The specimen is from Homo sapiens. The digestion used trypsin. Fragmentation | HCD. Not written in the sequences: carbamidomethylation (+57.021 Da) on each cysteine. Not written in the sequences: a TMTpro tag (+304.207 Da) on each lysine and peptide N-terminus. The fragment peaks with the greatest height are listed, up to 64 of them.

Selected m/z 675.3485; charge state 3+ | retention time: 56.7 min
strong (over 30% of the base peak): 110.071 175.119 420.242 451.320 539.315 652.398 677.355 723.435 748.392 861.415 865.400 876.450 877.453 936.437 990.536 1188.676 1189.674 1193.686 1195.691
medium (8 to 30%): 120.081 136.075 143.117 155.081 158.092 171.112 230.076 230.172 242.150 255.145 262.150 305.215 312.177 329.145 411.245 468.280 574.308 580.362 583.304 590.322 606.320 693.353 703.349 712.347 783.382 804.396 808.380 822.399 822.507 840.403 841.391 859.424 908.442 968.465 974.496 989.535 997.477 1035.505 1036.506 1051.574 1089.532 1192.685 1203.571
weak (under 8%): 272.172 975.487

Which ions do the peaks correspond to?
158.092 [y1-NH3], 175.119 [y1], 262.150 [y2], 305.215 [intact tag], 420.242 [b1], 590.322 [y5], 606.320 [b2], 677.355 [y6], 693.353 [b3], 748.392 [y7], 808.380 [b4], 859.424 [y8-NH3], 865.400 [b5], 876.450 [y8], 877.453 [y8 isotope], 908.442 [a6], 936.437 [b6], 989.535 [y9], 990.536 [y9 isotope], 1035.505 [b7], 1036.506 [b7 isotope]

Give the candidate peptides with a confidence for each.
DWSN[Deamidated]GAVLQASSQLSR - confident, 99%